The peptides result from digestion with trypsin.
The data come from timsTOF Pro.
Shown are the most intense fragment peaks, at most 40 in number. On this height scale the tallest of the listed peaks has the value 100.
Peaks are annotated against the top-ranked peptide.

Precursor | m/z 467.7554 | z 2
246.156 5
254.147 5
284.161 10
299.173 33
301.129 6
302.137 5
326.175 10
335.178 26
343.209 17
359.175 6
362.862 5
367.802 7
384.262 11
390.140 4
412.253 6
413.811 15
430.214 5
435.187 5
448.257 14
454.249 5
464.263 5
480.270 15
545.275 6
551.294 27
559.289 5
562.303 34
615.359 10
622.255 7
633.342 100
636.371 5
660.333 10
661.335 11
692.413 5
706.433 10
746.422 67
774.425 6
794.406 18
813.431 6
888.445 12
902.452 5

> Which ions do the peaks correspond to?
y6: 633.342
y7: 746.422
y5: 562.303
int IAN: 299.173
y3: 335.178
y4: 448.257
b3-H2O: 284.161
int NLM: 359.175
y5-NH3: 545.275
int ANLM: 430.214

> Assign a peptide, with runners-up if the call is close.
STIANLMGK
How sure: very high, 99%